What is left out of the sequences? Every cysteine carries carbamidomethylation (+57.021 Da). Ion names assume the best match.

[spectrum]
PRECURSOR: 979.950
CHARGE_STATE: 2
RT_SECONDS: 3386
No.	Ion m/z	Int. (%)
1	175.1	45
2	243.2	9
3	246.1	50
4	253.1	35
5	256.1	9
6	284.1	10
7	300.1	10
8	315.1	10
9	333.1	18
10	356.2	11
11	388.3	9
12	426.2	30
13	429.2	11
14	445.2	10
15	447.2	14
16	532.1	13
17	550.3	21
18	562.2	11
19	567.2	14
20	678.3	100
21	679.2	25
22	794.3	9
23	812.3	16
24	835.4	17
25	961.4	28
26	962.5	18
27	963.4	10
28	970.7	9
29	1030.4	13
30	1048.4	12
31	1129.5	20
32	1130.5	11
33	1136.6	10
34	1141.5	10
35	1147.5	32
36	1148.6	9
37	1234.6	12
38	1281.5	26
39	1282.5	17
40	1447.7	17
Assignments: none made
Proposed peptide: unknown

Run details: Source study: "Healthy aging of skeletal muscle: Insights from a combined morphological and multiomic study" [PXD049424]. Sampled organism(s): Homo sapiens. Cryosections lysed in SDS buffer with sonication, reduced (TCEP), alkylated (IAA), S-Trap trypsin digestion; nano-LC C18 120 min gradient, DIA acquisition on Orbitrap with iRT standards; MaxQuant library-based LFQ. Sample conditions: material: skeletal muscle biopsy; clinical group: healthy (no neuromuscular disorder); extract: whole tissue protein lysate, tryptic digest. Proteins were proteolysed with trypsin. Fragmentation was carried out by HCD, with Orbitrap Fusion Lumos as the instrument. Fragment masses are of low resolution, good to about 0.5 m/z.